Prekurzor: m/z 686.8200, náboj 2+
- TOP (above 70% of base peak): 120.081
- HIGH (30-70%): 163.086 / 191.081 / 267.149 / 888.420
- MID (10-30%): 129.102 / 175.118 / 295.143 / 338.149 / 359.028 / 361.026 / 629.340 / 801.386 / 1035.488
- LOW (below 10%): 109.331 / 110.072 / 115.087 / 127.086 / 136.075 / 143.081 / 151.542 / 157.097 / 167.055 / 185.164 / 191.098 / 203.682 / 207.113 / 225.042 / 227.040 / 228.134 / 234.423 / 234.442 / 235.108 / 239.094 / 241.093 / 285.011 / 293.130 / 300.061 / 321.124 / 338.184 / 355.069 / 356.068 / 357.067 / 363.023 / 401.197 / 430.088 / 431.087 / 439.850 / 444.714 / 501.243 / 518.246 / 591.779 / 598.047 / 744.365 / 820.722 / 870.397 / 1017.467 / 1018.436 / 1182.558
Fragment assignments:
mz,ion
120.081,imm(F)
136.075,imm(Y)
163.086,a1
175.118,y1
191.081,b1
207.113,internal-FS-CO
235.108,internal-FS
267.149,internal-FF-CO
295.143,internal-FF
338.149,b2
338.184,y2
401.197,y6^2
444.714,y7^2
501.243,y3
518.246,y8^2
591.779,y9^2
629.340,y4
744.365,y5
801.386,y6
888.420,y7
1018.436,b8-NH3
1035.488,y8
1182.558,y9
Peptide call: (+43.01)-FFFSGDKYYR
Confidence: 0.99
Modified residues: carbamylation on the N-terminus | Molecular formula: C67H85N15O17 | Theoretical neutral mass: 1371.6248 Da | Error: +0.5 ppm | Share of listed intensity explained: 73% | Protein: Vitronectin (VTN, P04004) | Residues: 437-446 | Protein's organism: Homo sapiens

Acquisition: The analysed material came from Homo sapiens. Sample details: material: lung tissue; clinical group: lung squamous cell carcinoma tumor; method: label-free LC-MS/MS, Q Exactive, basic reversed-phase fractionation; fraction: bRPLC fraction 10. Ions fragmented via HCD.